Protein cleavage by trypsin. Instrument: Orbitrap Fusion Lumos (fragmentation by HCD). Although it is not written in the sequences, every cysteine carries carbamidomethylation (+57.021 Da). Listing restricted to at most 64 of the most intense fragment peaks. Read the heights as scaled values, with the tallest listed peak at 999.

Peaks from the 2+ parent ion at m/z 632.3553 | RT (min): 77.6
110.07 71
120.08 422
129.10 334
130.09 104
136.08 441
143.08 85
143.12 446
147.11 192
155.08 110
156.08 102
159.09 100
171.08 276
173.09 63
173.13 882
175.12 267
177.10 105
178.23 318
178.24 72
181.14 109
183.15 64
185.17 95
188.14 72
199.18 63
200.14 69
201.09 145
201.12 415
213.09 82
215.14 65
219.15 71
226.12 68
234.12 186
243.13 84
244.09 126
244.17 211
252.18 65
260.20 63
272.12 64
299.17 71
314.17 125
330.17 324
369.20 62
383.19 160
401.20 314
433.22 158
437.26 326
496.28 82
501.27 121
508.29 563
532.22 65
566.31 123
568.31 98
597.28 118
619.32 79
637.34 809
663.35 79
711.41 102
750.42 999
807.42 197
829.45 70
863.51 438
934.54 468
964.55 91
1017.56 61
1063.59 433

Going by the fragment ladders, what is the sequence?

For precursor m/z 632.3553 and charge 2+: neutral mass 1262.696 Da.

In the y series, reading runs from the C-terminus and begins at water plus a proton (19.018):
y1 181.14: +162.12 = R(+6.02)
y2 252.18: +71.04 = A
y4 437.26: +185.08 = perhaps A + N, or G + Q (order unknown)
y5 508.29: +71.03 = A
y6 637.34: +129.05 = E
y7 750.42: +113.08 = L/I
y8 863.51: +113.09 = L/I
y9 934.54: +71.03 = A
y10 1063.59: +129.05 = E
Intact peptide (MH+) less the final y ion: 200.11 = perhaps L/I + S, or T + V (order unknown)

The b ions, taken from the N-terminus, build up from a proton (1.007):
b2 201.12: +200.11 = perhaps L/I + S, or T + V (order unknown)
b3 330.17: +129.05 = E
b4 401.20: +71.03 = A

Together the steps give <200.11>EALLEA<185.08>AR(+6), with each open stretch written as its mass. Any L could be I.

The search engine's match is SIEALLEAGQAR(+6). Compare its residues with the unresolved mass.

SI accounts for the 200.11 gap (calc. 200.116).
GQ accounts for the 185.08 gap (calc. 185.080).
Total: 1262.693 Da calculated, 1262.696 Da from the precursor.

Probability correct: 0.99
Peak annotations:
181.14,y1
252.18,y2
437.26,y4
508.29,y5
637.34,y6
750.42,y7
863.51,y8
934.54,y9
1063.59,y10
201.12,b2
330.17,b3
401.20,b4
619.32,y6-H2O
383.19,b4-H2O
496.28,b5-H2O
173.13,a2
173.09,int. EA-CO
201.09,int. EA
215.14,int. IE-CO
243.13,int. IE
314.17,int. IEA